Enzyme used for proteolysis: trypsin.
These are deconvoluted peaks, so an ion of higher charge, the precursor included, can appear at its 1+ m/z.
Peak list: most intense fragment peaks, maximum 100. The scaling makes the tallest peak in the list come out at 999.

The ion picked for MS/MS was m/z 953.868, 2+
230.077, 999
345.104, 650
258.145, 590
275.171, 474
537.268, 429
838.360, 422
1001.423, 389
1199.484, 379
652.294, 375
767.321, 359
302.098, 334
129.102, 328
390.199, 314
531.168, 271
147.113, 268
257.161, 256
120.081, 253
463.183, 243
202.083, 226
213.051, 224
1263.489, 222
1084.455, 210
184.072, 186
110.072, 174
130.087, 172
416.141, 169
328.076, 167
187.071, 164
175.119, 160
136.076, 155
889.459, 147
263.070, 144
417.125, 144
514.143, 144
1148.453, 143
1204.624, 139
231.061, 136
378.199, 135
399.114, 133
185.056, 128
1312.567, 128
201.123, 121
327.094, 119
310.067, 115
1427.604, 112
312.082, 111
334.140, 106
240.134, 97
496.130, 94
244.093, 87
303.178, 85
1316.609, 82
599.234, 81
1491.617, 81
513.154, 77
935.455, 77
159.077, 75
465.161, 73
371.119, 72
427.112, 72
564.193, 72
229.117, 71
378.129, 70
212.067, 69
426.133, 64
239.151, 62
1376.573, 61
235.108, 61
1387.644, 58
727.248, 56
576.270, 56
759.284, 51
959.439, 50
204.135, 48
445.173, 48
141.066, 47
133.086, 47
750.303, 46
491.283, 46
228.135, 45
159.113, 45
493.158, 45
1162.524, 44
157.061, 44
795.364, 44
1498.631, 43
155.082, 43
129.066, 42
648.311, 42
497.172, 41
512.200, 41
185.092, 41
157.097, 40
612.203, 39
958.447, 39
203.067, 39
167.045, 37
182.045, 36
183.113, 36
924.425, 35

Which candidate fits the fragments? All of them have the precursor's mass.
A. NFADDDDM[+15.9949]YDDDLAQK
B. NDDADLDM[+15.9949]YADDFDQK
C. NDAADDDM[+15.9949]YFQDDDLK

NDDADLDM[+15.9949]YADDFDQK, listed as B. Totals of matched b and y ions: 2 for A, 16 for B and 2 for C.

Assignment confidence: high
Assignments: 120.08 imm F | 129.10 y1-H2O | 130.09 y1-NH3 | 136.08 imm Y | 147.11 y1 | 159.08 DA-CO internal | 187.07 DA internal | 201.12 DL-CO internal | 202.08 a2 | 203.07 DD-CO internal | 212.07 b2-H2O | 213.05 b2-NH3 | 229.12 DL internal | 230.08 b2 | 231.06 DD internal | 235.11 YA internal | 244.09 DQ internal | 257.16 y2-H2O | 258.15 y2-NH3 | 263.07 DM[+15.9949] internal | 275.17 y2 | 302.10 DDA internal | 327.09 b3-H2O | 328.08 b3-NH3 | 345.10 b3 | 378.13 DDF internal | 390.20 y3 | 399.11 b4-NH3 | 416.14 b4 | 417.13 DDAD internal | 426.13 DM[+15.9949]Y internal | 465.16 YADD internal | 493.16 DDFD internal | 497.17 DM[+15.9949]YA internal | 513.15 b5-H2O | 514.14 b5-NH3 | 531.17 b5 | 537.27 y4 | 652.29 y5 | 759.28 b7 | 767.32 y6 | 838.36 y7 | 1001.42 y8 | 1084.46 y9-CH4SO | 1148.45 y9 | 1199.48 y10-CH4SO | 1263.49 y10 | 1312.57 y11-CH4SO | 1376.57 y11 | 1427.60 y12-CH4SO | 1498.63 y13-CH4SO